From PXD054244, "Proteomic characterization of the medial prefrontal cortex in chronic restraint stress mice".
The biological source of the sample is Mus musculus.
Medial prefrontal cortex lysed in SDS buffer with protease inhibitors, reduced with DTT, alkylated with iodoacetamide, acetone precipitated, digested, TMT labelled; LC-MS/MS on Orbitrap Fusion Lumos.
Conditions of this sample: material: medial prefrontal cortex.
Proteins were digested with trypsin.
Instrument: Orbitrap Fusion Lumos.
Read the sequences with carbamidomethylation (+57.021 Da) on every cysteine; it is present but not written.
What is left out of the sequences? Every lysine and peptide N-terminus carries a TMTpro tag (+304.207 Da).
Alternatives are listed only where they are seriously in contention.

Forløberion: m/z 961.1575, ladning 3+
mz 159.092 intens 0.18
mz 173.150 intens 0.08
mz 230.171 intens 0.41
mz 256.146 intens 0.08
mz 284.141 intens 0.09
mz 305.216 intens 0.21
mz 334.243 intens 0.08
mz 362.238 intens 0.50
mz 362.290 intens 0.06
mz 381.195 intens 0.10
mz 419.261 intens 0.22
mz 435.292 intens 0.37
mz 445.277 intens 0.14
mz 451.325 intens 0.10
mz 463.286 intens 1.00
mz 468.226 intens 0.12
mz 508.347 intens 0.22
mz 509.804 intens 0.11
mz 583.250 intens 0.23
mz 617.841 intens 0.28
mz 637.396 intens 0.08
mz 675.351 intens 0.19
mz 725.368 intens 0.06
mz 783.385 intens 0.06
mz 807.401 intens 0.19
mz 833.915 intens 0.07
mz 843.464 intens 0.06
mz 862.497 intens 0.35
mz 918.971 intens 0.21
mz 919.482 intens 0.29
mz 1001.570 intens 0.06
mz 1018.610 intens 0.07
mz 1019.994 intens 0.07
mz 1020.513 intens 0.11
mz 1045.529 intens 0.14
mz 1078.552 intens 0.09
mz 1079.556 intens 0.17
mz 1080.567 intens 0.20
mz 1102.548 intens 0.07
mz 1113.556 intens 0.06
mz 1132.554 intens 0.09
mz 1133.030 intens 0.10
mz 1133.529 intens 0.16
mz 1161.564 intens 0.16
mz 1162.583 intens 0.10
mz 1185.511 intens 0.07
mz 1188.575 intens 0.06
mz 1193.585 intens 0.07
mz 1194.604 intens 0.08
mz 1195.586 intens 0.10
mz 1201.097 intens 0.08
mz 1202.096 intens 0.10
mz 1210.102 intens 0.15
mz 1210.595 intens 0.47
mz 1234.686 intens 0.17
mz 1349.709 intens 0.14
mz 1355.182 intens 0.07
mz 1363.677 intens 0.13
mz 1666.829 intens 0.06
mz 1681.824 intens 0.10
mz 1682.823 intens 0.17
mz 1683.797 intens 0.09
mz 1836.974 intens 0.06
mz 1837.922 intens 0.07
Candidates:
- GTPPWSDGLTTDDSERPQEGK | 0.99
Modifications: only the fixed ones | Calculated mass: 2880.4387 Da | Error: +4.2 ppm | Cleavages seen: 15 of 20 | Protein: Rab-like protein 6 (Rabl6, Q5U3K5) | Position in protein: 525-545 | Species: Mus musculus | Measured neutral mass: 2880.451 Da | Residues the ladder does not order: P4-W5, S6-D7, T11-D12, S14-E15, P17-Q18
Explained peaks:
463.286,b2
362.238,b1
435.292,a2
862.497,y5
617.841,y8 2+
583.250,PPWSD internal
508.347,y2
918.971,y14 2+
305.216,whole tag
675.351,y9 2+
159.092,W immonium
1234.686,y8
1161.564,y18 2+
1210.102,y19 2+
1349.709,y9
445.277,b2-H2O
1045.529,b7
468.226,PPWS internal
509.804,y6 2+
451.325,y1
381.195,PPW internal
284.141,PW internal
637.396,y3
1201.097,y19-H2O 2+
256.146,PW-CO internal
334.243,a1
1019.994,y16 2+
1018.610,y6
833.915,y12 2+
1102.548,b8
783.385,y11 2+
1666.829,y12
1001.570,y6-NH3
843.464,b5